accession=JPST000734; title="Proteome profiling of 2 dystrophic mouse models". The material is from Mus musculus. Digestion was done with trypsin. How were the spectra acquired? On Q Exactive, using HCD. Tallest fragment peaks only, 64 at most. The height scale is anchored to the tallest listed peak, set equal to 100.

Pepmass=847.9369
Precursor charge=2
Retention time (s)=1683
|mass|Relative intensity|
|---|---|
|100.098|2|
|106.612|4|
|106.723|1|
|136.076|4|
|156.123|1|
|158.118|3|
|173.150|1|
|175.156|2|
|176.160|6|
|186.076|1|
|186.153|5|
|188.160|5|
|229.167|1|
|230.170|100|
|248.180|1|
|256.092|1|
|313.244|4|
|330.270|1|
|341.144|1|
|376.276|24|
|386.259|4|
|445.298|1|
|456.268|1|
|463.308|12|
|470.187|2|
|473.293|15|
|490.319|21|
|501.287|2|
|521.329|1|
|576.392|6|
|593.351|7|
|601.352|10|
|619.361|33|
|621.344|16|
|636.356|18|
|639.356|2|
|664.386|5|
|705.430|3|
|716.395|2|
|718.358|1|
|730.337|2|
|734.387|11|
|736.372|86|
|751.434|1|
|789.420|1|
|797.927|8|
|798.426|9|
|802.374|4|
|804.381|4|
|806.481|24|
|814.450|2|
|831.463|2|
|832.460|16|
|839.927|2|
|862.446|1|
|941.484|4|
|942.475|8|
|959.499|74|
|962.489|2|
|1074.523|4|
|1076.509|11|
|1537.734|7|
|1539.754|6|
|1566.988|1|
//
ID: [TMT6plex]-YK[Succinyl]DPQDENK[TMT6plex]
How sure: highly likely
Close rivals: none found
PTMs: a TMT 6/10/11-plex tag on the N-terminus, succinylation on K2 and a TMT 6/10/11-plex tag on K9 | Chemical formula: C68[13C]8H117N15[15N]2O26 | Calculated monoisotopic mass: 1693.8565 Da | Explained intensity: 69% | Bonds covered: 7 of 8 | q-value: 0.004
Annotation:
cleaved tag	230.170
b3	736.372
y6	959.499
y3	619.361
y1	376.276
y2	490.319
b2	621.344
y2-17	473.293
y4	734.387
b6	1076.509
y3-18	601.352
y6-17	942.475
a2	593.351
y7	1074.523
imm Y	136.076
y6-18	941.484
PQDE internal	470.187
DPQ internal	341.144
y5	862.446
b3-18	718.358